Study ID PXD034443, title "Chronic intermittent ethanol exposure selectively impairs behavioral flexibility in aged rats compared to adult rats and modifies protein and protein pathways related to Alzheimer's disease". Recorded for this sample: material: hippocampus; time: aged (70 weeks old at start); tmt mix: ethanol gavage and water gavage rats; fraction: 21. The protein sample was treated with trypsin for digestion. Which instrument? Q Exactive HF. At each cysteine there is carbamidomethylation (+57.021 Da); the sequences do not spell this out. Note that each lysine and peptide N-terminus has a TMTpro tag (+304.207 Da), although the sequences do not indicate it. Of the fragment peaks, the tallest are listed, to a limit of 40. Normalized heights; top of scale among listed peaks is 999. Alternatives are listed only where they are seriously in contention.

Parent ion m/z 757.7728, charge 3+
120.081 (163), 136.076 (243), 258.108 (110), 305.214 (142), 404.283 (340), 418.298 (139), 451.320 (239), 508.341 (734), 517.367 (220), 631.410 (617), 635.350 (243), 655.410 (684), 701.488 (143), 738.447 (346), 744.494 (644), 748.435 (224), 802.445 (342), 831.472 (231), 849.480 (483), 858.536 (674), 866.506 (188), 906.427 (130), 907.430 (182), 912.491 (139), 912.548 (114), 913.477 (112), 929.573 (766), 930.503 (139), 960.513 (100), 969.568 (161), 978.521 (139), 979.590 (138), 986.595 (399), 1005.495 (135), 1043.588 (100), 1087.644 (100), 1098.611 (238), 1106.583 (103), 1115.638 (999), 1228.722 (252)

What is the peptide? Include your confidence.
VLNLNAGEILQM(+15.99)FGK
Certainty: confident, 99%

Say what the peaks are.
* 1115.638 = b8
* 929.573 = b6
* 508.341 = y2
* 655.410 = y3
* 858.536 = b5
* 744.494 = b4
* 631.410 = b3
* 986.595 = b7
* 738.447 = y4-CH4SO
* 802.445 = y4
* 404.283 = b1
* 1228.722 = b9
* 451.320 = y1
* 1098.611 = b8-NH3
* 517.367 = b2
* 866.506 = y5-CH4SO
* 120.081 = immonium F
* 969.568 = b7-NH3
* 305.214 = whole tag
* 930.503 = y5
* 979.590 = y6-CH4SO
* 912.548 = b6-NH3
* 913.477 = y5-NH3
* 258.108 = int AGE
* 1043.588 = y6
* 1087.644 = a8

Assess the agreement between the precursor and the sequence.
The calculated m/z is 757.7724, so the error is +0.5 ppm.

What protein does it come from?
Guanylate cyclase soluble subunit beta-1 (Gucy1b1, P20595), residues 58 to 72.

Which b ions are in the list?
b1, b2, b3, b4, b5, b6, b7, b8 and b9.